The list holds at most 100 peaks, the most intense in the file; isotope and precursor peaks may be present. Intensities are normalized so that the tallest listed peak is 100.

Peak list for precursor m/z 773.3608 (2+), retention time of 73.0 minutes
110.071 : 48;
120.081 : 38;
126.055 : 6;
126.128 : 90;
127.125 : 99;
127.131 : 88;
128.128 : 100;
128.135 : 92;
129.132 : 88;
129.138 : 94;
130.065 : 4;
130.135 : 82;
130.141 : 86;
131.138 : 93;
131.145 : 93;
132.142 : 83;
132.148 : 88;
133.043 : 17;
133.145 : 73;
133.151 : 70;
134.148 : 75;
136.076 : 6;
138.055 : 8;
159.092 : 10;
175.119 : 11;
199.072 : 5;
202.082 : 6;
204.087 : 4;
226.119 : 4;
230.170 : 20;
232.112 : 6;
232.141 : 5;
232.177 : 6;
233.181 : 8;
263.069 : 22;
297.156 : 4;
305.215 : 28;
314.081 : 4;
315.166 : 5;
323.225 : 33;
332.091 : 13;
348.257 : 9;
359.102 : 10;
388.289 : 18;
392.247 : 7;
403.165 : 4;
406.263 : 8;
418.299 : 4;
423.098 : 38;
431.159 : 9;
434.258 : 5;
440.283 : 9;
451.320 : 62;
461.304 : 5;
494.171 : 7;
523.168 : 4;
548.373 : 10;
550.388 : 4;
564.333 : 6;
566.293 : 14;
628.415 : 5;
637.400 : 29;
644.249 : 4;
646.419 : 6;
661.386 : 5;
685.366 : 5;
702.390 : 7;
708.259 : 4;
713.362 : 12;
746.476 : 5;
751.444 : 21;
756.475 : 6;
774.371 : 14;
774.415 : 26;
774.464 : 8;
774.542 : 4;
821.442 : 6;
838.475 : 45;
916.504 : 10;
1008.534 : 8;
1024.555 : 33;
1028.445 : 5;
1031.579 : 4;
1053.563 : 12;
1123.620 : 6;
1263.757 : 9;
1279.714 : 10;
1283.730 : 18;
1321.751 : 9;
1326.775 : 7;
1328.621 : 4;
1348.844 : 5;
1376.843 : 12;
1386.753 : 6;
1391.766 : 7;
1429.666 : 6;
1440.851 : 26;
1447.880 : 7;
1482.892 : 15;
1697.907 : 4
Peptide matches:
  M[Oxidation]DC[Carbamidomethyl]VWSNWK[TMTpro] (0.99)
Elemental formula: C62[13C]7H101N15[15N]2O19S2
Monoisotopic mass: 1544.7077 Da
Matched intensity: 73%
Bonds covered: 7 of 8
From protein: Isoform RTN1-S of Reticulon-1 (Rtn1, Q64548-2)
Precursor neutral mass: 1544.707 Da
Order taken from the database: M1-D2
Peak annotations:
m/z 128.128: tag reporter
m/z 127.125: tag reporter
m/z 129.138: tag reporter
m/z 131.145: tag reporter
m/z 131.138: tag reporter
m/z 128.135: tag reporter
m/z 126.128: tag reporter
m/z 127.131: tag reporter
m/z 132.148: tag reporter
m/z 129.132: tag reporter
m/z 130.141: tag reporter
m/z 132.142: tag reporter
m/z 130.135: tag reporter
m/z 134.148: tag reporter
m/z 133.145: tag reporter
m/z 133.151: tag reporter
m/z 451.320: y1
m/z 838.475: y4
m/z 423.098: b3
m/z 1024.555: y5
m/z 637.400: y2
m/z 305.215: whole tag
m/z 263.069: b2
m/z 751.444: y3
m/z 133.043: Imm-C(cam)
m/z 159.092: Imm-W
m/z 359.102: b3-CH4SO
m/z 821.442: y4-NH3
m/z 1123.620: y6
m/z 199.072: b2-CH4SO
m/z 644.249: b5-CH4SO

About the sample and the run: The sample was sourced from Rattus norvegicus. Digestion enzyme: trypsin. MS instrument: Q Exactive HF.